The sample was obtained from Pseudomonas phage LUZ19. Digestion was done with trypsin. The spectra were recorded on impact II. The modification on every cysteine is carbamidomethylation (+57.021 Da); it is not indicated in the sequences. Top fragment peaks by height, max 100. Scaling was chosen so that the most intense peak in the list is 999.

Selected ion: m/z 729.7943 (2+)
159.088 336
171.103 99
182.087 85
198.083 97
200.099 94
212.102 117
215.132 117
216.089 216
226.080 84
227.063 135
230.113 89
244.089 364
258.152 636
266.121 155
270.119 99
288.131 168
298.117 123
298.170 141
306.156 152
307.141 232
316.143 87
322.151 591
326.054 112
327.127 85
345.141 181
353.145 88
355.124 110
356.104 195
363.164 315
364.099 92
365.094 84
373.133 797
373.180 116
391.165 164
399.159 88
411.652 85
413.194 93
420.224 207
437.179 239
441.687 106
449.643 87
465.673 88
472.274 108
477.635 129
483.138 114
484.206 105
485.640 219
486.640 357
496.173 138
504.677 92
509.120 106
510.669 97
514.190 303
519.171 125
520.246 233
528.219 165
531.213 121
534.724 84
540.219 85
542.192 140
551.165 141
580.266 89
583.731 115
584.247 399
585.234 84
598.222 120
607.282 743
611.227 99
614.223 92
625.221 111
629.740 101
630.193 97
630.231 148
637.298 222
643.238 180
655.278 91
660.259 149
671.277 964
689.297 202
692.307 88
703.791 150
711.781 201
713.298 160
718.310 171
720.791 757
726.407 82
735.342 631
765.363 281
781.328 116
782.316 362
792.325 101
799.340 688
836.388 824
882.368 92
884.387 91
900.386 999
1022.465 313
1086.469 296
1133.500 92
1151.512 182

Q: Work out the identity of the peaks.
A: 159.088 W immonium; 226.080 b2-H2O; 227.063 b2-NH3; 244.089 b2; 322.151 y2; 345.141 a3; 355.124 b3-H2O; 356.104 b3-NH3; 363.164 internal QSF; 373.133 b3; 373.180 y3-CH4SO; 391.165 y6-H2O^2; 437.179 y3; 441.687 y7-H2O^2; 520.246 y4-CH4SO; 534.724 y8-H2O^2; 542.192 b4-NH3; 584.247 y4; 607.282 y5-CH4SO; 643.238 b5-NH3; 660.259 b5; 671.277 y5; 720.791 precursor-H2O^2; 735.342 y6-CH4SO; 781.328 y6-H2O; 782.316 y6-NH3; 799.340 y6; 836.388 y7-CH4SO; 882.368 y7-H2O; 900.386 y7; 1022.465 y8-CH4SO; 1086.469 y8; 1151.512 y9-CH4SO

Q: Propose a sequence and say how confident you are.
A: QDEWTQSFDM[Oxidation]R - almost certain

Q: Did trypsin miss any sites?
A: There are none.

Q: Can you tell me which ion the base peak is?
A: m/z 900.386, ion y7, the last 7 residues (TQSFDMR), charge 1+.